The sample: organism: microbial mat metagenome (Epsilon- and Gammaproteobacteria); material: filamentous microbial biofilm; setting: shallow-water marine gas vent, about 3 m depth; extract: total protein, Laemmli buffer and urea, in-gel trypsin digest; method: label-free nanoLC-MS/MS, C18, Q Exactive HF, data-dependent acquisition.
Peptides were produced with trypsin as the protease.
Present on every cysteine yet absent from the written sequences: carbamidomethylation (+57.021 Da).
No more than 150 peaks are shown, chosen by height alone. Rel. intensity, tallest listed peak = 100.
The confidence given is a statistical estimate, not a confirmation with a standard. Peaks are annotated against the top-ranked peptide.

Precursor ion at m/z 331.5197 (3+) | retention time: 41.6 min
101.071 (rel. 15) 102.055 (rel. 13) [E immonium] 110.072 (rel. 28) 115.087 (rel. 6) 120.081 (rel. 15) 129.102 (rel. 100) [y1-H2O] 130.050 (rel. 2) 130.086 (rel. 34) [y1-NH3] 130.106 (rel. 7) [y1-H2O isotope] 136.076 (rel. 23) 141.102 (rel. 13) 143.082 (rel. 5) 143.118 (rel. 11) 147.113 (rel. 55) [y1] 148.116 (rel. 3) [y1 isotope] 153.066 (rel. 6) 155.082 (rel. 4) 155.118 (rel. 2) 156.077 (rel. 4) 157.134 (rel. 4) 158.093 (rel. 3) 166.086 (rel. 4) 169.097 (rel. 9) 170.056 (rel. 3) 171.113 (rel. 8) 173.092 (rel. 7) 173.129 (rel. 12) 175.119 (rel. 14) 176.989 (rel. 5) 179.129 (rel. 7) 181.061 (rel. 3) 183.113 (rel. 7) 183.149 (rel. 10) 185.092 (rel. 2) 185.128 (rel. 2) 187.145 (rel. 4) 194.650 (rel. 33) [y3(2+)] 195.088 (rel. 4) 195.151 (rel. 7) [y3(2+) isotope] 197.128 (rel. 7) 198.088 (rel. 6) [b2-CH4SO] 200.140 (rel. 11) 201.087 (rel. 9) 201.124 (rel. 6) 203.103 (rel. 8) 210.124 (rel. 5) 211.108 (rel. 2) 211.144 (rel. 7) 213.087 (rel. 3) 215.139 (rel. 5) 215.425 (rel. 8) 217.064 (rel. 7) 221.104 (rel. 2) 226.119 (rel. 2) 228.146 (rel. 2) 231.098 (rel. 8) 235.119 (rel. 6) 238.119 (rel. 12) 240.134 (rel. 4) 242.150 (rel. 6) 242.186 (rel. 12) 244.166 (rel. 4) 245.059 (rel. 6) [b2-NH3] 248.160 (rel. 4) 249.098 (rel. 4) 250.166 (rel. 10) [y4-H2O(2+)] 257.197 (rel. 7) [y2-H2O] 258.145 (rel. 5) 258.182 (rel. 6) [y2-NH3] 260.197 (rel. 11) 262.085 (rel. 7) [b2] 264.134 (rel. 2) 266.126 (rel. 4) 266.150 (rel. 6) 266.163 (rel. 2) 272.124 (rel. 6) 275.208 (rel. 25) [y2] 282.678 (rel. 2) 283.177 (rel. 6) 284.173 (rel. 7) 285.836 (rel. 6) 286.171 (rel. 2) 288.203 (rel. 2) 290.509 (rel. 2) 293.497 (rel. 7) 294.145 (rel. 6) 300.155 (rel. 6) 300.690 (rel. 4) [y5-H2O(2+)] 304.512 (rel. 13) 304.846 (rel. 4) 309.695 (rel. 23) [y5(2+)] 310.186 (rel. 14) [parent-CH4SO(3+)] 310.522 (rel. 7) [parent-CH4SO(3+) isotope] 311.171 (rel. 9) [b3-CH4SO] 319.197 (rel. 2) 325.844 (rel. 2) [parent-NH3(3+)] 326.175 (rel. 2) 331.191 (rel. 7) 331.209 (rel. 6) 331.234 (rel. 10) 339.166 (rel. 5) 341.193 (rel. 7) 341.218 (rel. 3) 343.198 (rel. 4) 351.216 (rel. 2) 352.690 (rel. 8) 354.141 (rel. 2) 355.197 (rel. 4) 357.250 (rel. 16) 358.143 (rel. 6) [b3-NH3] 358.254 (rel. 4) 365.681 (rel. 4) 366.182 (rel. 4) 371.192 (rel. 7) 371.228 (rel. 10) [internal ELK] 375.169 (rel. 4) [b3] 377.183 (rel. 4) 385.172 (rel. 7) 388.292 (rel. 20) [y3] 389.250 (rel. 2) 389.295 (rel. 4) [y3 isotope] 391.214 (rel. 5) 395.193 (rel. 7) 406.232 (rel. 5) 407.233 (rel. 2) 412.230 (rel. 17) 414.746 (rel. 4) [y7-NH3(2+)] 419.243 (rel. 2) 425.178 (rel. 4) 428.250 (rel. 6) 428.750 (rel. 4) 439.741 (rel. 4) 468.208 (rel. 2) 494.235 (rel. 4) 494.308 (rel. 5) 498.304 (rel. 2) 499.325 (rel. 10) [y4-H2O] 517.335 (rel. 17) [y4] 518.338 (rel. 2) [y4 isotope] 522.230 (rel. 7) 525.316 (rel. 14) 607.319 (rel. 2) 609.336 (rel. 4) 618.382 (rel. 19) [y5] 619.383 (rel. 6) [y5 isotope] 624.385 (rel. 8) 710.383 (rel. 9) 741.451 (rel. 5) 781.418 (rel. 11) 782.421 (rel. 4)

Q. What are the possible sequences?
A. {"M(+15.99)NLTELKK": 0.99}
Probable second peptide in the scan: VAAEVIAGHK, 3+, precursor 332.19. Ions: 171.113 (b2); 242.150 (b3); 284.173 (y2); 341.193 (y3); 371.192 (b4); 412.230 (y4); 525.316 (y5); 624.385 (y6)